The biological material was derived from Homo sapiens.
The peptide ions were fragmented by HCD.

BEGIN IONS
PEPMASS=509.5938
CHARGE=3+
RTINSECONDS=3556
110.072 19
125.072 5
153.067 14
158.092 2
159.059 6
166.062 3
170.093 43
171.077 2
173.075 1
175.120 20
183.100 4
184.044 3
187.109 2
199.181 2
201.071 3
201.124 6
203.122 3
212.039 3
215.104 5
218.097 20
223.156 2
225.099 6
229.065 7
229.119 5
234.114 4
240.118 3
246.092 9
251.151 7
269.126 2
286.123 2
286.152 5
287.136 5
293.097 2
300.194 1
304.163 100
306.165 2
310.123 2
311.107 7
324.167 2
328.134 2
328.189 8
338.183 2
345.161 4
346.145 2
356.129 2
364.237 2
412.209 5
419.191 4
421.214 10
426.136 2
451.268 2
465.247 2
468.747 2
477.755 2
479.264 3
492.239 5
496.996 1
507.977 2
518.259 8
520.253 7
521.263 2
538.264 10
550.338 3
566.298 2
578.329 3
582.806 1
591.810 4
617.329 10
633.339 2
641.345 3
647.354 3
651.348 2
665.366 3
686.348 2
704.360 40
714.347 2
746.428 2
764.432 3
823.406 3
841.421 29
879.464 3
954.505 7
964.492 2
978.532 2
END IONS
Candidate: NMVDIIHSVVDER
Est. probability: 0.99
Mods: none
Elemental formula: C64H107N19O22S
Calculated mass: 1525.7559 Da
Error: +2.4 ppm
Bond coverage: 10 of 12
Stretches of unproven order: N1-M2, D4-I5
Peak labels: 110.072 [imm(H)] | 158.092 [y1-NH3] | 175.120 [y1] | 187.109 [internal-SV] | 201.124 [internal-DI-CO] | 215.104 [internal-VD] | 218.097 [a2] | 223.156 [internal-IH-CO] | 225.099 [internal-HS] | 229.065 [b2-NH3] | 229.119 [internal-DI] | 246.092 [b2] | 251.151 [internal-IH] | 286.152 [y2-H2O] | 287.136 [y2-NH3] | 304.163 [y2] | 324.167 [internal-HSV] | 328.134 [b3-NH3] | 328.189 [internal-VDI] | 338.183 [internal-IHS] | 345.161 [b3] | 346.145 [internal-MVD] | 364.237 [internal-IIH] | 412.209 [b7++] | 419.191 [y3] | 421.214 [y7++] | 451.268 [internal-IIHS] | 468.747 [y8-H2O++] | 477.755 [y8++] | 479.264 [internal-DIIH] | 518.259 [y4] | 582.806 [y10-H2O++] | 591.810 [y10++] | 617.329 [y5] | 641.345 [y11++] | 704.360 [y6] | 841.421 [y7] | 954.505 [y8]